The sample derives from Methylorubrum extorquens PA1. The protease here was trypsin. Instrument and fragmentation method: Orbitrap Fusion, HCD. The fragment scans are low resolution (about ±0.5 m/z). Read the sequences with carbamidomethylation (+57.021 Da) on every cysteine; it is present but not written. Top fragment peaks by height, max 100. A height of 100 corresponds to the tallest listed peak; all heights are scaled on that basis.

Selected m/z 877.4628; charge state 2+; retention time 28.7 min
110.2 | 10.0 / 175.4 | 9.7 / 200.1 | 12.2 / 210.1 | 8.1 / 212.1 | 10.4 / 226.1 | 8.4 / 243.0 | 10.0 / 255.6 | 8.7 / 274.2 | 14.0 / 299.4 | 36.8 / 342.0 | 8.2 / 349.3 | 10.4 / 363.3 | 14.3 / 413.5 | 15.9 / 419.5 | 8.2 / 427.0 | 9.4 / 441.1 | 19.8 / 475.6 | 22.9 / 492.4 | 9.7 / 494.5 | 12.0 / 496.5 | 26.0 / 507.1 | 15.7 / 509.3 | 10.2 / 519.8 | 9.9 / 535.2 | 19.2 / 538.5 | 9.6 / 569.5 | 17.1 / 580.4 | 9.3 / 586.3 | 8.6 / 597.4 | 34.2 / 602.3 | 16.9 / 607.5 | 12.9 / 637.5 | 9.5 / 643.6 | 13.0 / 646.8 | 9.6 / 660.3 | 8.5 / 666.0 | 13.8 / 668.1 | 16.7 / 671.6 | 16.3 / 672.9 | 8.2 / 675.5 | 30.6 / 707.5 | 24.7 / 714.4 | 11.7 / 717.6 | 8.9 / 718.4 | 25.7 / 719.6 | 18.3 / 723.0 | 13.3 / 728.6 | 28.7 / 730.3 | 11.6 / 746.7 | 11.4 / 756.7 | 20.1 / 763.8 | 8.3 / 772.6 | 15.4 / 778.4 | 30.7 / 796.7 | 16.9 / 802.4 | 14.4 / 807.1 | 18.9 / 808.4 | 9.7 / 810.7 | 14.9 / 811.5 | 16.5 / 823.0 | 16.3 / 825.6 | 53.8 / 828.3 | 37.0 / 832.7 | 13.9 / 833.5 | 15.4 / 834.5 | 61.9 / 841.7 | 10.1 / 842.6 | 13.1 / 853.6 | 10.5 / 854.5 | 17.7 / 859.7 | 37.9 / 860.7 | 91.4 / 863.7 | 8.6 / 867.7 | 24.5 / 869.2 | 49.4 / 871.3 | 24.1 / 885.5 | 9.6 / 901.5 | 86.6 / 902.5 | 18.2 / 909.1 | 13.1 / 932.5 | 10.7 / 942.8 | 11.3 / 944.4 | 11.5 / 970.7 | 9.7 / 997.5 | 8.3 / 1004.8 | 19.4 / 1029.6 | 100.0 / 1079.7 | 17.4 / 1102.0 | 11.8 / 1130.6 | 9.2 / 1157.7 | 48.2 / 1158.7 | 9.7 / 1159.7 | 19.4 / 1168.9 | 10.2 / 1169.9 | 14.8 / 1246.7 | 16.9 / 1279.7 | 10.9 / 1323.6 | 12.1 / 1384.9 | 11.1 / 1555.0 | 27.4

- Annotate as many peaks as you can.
  - 175.4: y1
- 675.5: y6
- 901.5: y8
- 1029.6: y9
- 1157.7: y10
- 1384.9: y12
- 728.6: y13^2
- 1555.0: y14
- 778.4: y14^2
- 200.1: b2
- 299.4: b3
- 597.4: b6
- 853.6: b8
- 1079.7: b10
- 580.4: b6-NH3
- 707.5: b7-H2O
- 569.5: a6
- 825.6: a8
- 902.5: y8+i
- 1158.7: y10+i

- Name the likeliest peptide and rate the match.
  AQVANLKQPEAESVNR [99%]

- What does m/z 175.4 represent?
  Ion: y1. m/z: 175.4. Corresponds to the last residue (R), charge 1+.

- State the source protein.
  Probable periplasmic serine endoprotease DegP-like (KEC54_14970, A0AAX3W8X0), residues 398 to 413; the same sequence is also encoded elsewhere (other genes: 1).

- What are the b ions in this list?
  b2, b3, b6, b8 and b10.